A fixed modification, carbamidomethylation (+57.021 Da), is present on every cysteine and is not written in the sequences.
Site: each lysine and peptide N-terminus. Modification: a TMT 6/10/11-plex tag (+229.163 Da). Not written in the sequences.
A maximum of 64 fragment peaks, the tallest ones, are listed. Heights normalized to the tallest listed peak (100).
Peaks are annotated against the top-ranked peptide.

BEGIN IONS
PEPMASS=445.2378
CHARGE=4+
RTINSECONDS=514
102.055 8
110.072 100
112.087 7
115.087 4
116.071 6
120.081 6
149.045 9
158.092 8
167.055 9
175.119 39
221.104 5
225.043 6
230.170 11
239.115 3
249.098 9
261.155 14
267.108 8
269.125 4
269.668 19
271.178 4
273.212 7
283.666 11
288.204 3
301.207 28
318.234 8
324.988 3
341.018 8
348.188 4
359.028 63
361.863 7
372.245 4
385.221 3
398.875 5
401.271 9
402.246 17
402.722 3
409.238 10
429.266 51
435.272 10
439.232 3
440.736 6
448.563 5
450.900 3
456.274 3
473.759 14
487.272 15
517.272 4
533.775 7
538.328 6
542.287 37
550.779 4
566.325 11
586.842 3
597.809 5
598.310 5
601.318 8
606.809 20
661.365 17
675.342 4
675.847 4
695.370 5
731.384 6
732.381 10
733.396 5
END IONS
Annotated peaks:
175.119 y1 +R
288.204 y2 +I
435.272 y3 +F
661.365 y5 +PE
409.238 y6++ +R
473.759 y7++ +E
542.287 y8++ +H
361.863 y8+++
606.809 y9++ +E
675.342 y10++ +H
301.207 b1 +A
429.266 b2 +Q
566.325 b3 +H
283.666 b3++
695.370 b4 +E
348.188 b4++
448.563 b9+++
158.092 y1-NH3
271.178 y2-NH3
533.775 y8-NH3++
597.809 y9-H2O++
550.779 b7-NH3++
273.212 a1
401.271 a2
538.328 a3
440.736 precursor-H2O++++
239.115 int HE-CO
249.098 int HE-H2O
267.108 int HE
102.055 E immonium
110.072 H immonium
112.087 R-NH3 immonium
120.081 F immonium
230.170 intact tag
598.310 y9-H2O++ 13C
675.847 y10++ 13C
Leading candidate: AQHEHERPEFIR - secure, 99%
PTMs: only the fixed ones
Molecular formula: C75[13C]4H121N24[15N]O22
Monoisotopic mass: 1776.9223 Da
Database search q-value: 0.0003
Measured neutral mass: 1776.922 Da
Residues whose order the peaks leave open: P8-E9

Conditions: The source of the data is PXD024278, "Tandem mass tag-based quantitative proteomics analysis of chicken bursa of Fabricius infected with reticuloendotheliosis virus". This sample is of Gallus gallus origin. Proteins were subjected to digestion with trypsin. Instrument: Q Exactive Plus (fragmentation by HCD).